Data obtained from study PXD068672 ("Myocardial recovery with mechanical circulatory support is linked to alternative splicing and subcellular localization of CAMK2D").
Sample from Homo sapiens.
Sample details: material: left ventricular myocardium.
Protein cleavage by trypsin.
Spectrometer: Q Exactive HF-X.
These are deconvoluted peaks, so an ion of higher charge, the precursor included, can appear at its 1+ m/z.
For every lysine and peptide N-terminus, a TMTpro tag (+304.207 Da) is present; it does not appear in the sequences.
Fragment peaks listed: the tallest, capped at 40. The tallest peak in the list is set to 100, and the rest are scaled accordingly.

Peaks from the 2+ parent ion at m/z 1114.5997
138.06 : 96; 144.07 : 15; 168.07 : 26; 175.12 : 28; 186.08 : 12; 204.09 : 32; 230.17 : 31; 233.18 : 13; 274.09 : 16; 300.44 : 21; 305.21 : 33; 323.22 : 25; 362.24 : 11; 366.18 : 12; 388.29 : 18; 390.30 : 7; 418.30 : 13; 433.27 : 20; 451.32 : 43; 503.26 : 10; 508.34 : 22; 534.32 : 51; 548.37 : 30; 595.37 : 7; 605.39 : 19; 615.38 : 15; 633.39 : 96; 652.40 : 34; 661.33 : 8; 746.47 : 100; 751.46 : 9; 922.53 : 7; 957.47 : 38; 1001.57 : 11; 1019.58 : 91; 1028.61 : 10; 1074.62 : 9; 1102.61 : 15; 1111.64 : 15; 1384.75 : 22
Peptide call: GATVLPANT[Phospho]PGNVGSGK (prob. 99%)
Explained intensity: 58%
Bonds covered: 13 of 16
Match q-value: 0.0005
Protein: Oxysterol-binding protein 1 (OSBP, P22059)
Protein positions: 324-340
Protein's organism: Homo sapiens
Measured neutral mass: 2227.185 Da
Order taken from the database: P6-N8, G11-N12
Matched peaks:
138.06 : 96 = none; 144.07 : 15 = none; 168.07 : 26 = none; 175.12 : 28 = none; 186.08 : 12 = none; 204.09 : 32 = none; 230.17 : 31 = none; 233.18 : 13 = none; 274.09 : 16 = none; 300.44 : 21 = none; 305.21 : 33 = intact tag; 323.22 : 25 = none; 362.24 : 11 = b1; 366.18 : 12 = none; 388.29 : 18 = none; 390.30 : 7 = none; 418.30 : 13 = none; 433.27 : 20 = b2; 451.32 : 43 = y1; 503.26 : 10 = none; 508.34 : 22 = y2; 534.32 : 51 = b3; 548.37 : 30 = none; 595.37 : 7 = y3; 605.39 : 19 = a4; 615.38 : 15 = b4-H2O; 633.39 : 96 = b4; 652.40 : 34 = y4; 661.33 : 8 = none; 746.47 : 100 = b5; 751.46 : 9 = y5; 922.53 : 7 = y7; 957.47 : 38 = none; 1001.57 : 11 = y8-H2O; 1019.58 : 91 = y8; 1028.61 : 10 = b8; 1074.62 : 9 = none; 1102.61 : 15 = y9-H3PO4; 1111.64 : 15 = b9-H3PO4; 1384.75 : 22 = y12-H3PO4